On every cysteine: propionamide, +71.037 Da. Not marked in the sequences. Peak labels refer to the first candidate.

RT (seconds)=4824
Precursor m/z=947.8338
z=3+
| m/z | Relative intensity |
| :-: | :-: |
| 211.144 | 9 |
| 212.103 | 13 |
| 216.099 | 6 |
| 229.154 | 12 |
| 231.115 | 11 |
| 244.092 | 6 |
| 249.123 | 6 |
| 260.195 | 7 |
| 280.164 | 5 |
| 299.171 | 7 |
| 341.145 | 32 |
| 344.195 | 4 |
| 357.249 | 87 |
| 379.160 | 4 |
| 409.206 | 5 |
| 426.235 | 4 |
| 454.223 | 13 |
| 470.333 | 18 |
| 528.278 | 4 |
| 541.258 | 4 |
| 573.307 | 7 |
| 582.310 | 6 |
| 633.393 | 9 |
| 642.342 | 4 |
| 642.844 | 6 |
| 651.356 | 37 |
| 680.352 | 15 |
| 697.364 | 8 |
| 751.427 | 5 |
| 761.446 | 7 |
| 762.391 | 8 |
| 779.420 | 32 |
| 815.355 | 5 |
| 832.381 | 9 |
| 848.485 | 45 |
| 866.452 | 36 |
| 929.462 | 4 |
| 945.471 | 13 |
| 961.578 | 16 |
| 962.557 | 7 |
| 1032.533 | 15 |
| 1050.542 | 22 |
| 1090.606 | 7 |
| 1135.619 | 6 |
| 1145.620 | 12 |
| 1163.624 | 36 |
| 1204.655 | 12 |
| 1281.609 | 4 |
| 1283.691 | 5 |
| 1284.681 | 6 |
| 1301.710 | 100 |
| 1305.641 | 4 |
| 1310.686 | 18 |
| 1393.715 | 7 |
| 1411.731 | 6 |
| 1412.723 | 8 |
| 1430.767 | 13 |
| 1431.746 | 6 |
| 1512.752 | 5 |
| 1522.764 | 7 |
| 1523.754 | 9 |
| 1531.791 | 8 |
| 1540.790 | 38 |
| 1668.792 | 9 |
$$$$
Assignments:
ion	m/z
y11	1301.710
y3	357.249
y7	848.485
b14	1540.790
y11++	651.356
b8	866.452
b11	1163.624
internal EPN	341.145
b7	779.420
b10	1050.542
y4	470.333
b12	1310.686
y8	961.578
b6	680.352
b10-H2O	1032.533
y12	1430.767
internal PN	212.103
y10	1204.655
b11-H2O	1145.620
internal LP	211.144
b14-NH3	1523.754
y5	633.393
y13	1531.791
y12-H2O	1412.723
b7-NH3	762.391
b13-H2O++	697.364
y9	1090.606
y6	761.446
b13-H2O	1393.715
y2	260.195
b3	299.171
b14-H2O	1522.764
b11-H2O++	573.307
b11++	582.310
y11-NH3	1284.681
internal NE	244.092
b13	1411.731
internal FT	249.123
y11-NH3++	642.844
a11	1135.619
internal SQ	216.099
y11-H2O	1283.691
a7	751.427
internal SQY	379.160
y11-H2O++	642.342
internal PNEIS	541.258
Match: IANLMHVSPSLFTEPNEISQYLPIK (confidence 0.99)
Modifications: none
Formula: C130H205N31O38S
Explained intensity: 86%
Cleavages seen: 18 of 24
Organism: Bos taurus
Observed mass: 2840.480 Da

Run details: This sample is of Bos taurus origin. Experimental condition: strain: German Holstein; material: kidney cortex and medulla; medium: total mixed ration, 15% crude protein. Proteins were digested with trypsin. Instrument | Q Exactive HF.